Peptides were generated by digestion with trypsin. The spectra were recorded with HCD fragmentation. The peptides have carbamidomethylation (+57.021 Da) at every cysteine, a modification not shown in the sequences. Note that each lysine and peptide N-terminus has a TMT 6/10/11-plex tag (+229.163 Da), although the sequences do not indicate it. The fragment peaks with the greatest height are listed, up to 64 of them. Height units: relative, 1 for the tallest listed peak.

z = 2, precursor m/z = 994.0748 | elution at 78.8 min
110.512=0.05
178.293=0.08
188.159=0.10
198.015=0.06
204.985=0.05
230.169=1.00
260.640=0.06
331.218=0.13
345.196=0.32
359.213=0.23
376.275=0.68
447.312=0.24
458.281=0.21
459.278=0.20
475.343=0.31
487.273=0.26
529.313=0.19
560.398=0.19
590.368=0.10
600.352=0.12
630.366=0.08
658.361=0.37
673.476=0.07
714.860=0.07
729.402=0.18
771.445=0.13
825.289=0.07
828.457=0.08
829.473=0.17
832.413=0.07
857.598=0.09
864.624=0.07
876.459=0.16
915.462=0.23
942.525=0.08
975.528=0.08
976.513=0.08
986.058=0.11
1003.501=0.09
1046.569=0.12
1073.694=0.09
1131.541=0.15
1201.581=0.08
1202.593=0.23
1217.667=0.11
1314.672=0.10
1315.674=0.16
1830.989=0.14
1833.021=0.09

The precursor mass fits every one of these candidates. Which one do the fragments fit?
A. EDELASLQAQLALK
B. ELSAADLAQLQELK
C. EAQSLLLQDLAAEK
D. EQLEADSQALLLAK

Pick D, EQLEADSQALLLAK.

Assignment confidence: 99%
Ions assigned: 230.17: tag ion, 331.22: a1, 359.21: b1, 376.28: y1, 447.31: y2, 459.28: a2, 487.27: b2, 560.40: y3, 600.35: b3, 673.48: y4, 729.40: b4, 857.60: y6, 915.46: b6, 1201.58: b9, 1314.67: b10, 1315.67: b10 isotope